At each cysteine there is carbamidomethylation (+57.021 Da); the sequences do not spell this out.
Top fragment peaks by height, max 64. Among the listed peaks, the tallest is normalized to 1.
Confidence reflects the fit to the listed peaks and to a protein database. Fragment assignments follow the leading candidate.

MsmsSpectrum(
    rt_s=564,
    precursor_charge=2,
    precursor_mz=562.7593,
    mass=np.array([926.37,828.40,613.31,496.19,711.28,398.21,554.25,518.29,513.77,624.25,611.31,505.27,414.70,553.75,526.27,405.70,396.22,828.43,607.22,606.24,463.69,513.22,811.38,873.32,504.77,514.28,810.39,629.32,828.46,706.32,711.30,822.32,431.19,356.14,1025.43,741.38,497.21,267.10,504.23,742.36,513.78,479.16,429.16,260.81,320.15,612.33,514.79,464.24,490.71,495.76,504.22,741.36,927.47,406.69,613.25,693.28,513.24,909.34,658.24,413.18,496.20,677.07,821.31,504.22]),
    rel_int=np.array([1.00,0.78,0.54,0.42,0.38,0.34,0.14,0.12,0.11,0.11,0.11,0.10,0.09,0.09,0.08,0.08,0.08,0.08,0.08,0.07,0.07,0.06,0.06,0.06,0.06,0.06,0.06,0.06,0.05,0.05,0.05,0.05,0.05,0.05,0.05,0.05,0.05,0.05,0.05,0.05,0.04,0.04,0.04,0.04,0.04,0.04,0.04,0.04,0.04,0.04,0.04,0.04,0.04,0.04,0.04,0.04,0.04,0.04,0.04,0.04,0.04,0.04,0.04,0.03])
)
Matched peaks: 496.19 y4 | 624.25 y5 | 711.28 y6 | 356.14 y6^2 | 926.37 y8 | 463.69 y8^2 | 1025.43 y9 | 513.22 y9^2 | 629.32 b6 | 398.21 y4-H3PO4 | 479.16 y4-NH3 | 526.27 y5-H3PO4 | 606.24 y5-H2O | 607.22 y5-NH3 | 613.31 y6-H3PO4 | 693.28 y6-H2O | 741.36 y7-H3PO4 | 822.32 y7-NH3 | 828.40 y8-H3PO4 | 909.34 y8-NH3 | 414.70 y8-H3PO4^2 | 927.47 y9-H3PO4 | 464.24 y9-H3PO4^2 | 504.22 y9-H2O^2 | 396.22 b4-H2O | 611.31 b6-H2O | 513.77 p-H3PO4^2 | 553.75 p-H2O^2 | 554.25 p-NH3^2 | 431.19 int(SQSQ)
Plausible peptides:
1. VVSQSQPGS[Phospho]R (prob. 0.99)
Theoretical neutral mass: 1123.5023 Da; Mass error: +1.6 ppm; Cleavages seen: 5 of 9; Source protein: Isoform 4 of CLIP-associating protein 1 (CLASP1, Q7Z460-4); Taxon: Homo sapiens; Order taken from the database: S3-Q4, P7-R10

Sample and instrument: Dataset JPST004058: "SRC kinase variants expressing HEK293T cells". This one is from Homo sapiens. Digested with trypsin.